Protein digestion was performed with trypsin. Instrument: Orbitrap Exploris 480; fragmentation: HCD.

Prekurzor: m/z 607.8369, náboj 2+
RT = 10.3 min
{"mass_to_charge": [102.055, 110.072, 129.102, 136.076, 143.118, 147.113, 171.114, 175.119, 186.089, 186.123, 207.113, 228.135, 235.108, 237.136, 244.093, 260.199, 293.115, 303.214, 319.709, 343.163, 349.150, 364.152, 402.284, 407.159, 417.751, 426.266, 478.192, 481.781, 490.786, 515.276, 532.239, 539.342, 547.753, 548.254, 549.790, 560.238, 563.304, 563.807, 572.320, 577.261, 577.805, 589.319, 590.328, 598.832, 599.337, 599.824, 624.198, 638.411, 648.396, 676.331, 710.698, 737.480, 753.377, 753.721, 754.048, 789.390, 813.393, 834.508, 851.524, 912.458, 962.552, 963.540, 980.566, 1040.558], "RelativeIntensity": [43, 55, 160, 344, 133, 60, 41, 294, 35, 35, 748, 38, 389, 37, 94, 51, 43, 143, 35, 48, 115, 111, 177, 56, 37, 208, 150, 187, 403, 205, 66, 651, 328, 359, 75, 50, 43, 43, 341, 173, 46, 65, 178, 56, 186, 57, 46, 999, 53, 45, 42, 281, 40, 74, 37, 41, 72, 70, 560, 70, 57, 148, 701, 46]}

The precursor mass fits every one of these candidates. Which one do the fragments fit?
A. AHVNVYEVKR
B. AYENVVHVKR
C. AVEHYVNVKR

B, that is, AYENVVHVKR. Counting the matched b and y ions gives 7 for A, 20 for B and 8 for C.

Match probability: 0.99
Ion assignments: imm(E) 102.055 | imm(H) 110.072 | imm(Y) 136.076 | y1 175.119 | a2 207.113 | b2 235.108 | int(VH) 237.136 | int(EN) 244.093 | int(YE) 293.115 | y2 303.214 | y5(2+) 319.709 | int(ENV) 343.163 | b3 364.152 | y3 402.284 | int(YEN) 407.159 | y7-17(2+) 417.751 | y7(2+) 426.266 | b4 478.192 | y8-18(2+) 481.781 | y8(2+) 490.786 | y4 539.342 | b5-17 560.238 | y9-17(2+) 563.807 | y9(2+) 572.320 | b5 577.261 | p-18(2+) 598.832 | y5 638.411 | b6 676.331 | y6 737.480 | b7 813.393 | y7 851.524 | b8 912.458 | y8-18 962.552 | y8-17 963.540 | y8 980.566 | b9 1040.558